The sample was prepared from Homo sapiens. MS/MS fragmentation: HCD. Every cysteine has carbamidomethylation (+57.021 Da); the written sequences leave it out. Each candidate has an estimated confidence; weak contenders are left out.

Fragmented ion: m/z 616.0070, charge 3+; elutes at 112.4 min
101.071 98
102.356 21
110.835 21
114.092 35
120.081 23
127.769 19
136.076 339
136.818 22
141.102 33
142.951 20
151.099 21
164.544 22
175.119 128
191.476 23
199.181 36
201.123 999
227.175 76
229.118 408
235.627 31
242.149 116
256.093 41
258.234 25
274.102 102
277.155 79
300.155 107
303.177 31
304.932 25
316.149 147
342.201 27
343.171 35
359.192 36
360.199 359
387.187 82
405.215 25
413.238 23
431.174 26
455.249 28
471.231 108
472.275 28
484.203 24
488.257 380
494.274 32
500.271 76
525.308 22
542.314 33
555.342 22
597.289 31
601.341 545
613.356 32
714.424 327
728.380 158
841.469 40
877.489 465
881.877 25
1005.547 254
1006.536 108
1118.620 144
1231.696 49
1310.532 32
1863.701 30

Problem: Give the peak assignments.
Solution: 175.119 y1 +R, 303.177 y3 +GA, 360.199 y4 +G, 488.257 y5 +Q, 601.341 y6 +L, 714.424 y7 +L, 877.489 y8 +Y, 1005.547 y9 +Q, 229.118 b2 +DL, 300.155 b3 +A, 387.187 b4 +S, 728.380 b7 +DLL, 841.469 b8 +L, 343.171 y4-NH3, 471.231 y5-NH3, 484.203 b5-H2O, 597.289 b6-H2O, 201.123 a2, 359.192 a4, 199.181 LL-CO internal, 227.175 LL internal, 242.149 LQ internal, 256.093 ASD-H2O internal, 274.102 ASD internal, 277.155 YL internal, 316.149 SDL internal, 342.201 DLL internal, 405.215 LQY internal, 101.071 Imm-Q, 136.076 Imm-Y

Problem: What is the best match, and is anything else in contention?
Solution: DLASDLLLQYLLQGGAR [0.99]